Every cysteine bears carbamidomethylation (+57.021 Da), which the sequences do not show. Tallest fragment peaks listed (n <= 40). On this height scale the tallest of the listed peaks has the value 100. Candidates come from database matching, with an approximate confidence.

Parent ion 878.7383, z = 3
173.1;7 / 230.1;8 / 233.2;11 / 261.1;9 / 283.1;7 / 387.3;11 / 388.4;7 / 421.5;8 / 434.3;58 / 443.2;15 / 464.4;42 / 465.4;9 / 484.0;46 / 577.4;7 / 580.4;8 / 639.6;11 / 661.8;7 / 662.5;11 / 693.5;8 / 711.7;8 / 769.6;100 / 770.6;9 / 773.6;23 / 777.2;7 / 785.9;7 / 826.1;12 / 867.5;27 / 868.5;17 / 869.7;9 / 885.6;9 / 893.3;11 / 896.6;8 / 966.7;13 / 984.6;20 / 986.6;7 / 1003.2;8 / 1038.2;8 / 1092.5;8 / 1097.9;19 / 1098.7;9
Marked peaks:
769.6  y_12^2
484.0  b_9-18^2
464.4  y_3
867.5  b_8-18
773.6  y_6
984.6  b_9
1097.9  b_10
868.5  b_8-18 iso1
966.7  b_9-18
826.1  y_13^2
387.3  y_6^2
639.6  y_10^2
885.6  b_8
1098.7  b_10 iso1
580.4  b_5
577.4  y_4
986.6  y_8-17
Assignment: HLVDDGFTVLPYCNDDPVICER
Posterior probability: 0.90
Modifications: only the fixed ones
Calculated monoisotopic mass: 2633.1890 Da
Matched intensity: 61%
Bonds covered: 8 of 21
Source protein: Multifunctional fusion protein (thiG, A0A2N9AY95)
Protein's organism: Methylorubrum extorquens
Measured neutral mass: 2633.193 Da
Residues the ladder does not order: H1-D5, G6-T8, P11-Y12, C13-D16, P17-V18, C20-R22

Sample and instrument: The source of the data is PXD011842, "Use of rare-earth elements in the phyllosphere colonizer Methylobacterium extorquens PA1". Organism(s): Methylorubrum extorquens PA1. The study examines how rare-earth elements such as La3+ regulate methanol dehydrogenases and other proteins in the phyllosphere bacterium Methylobacterium extorquens PA1. Proteomes of bacteria recovered from Arabidopsis thaliana leaves (in planta) were compared with those of bacteria grown on plates, and La3+-regulated proteins were identified in defined media. Sample conditions: strain: PA1; material: bacterial cells. Protease for the digest: trypsin. For these measurements the instrument was Orbitrap Fusion and fragmentation was done by HCD. Fragment tolerance: 0.5 m/z.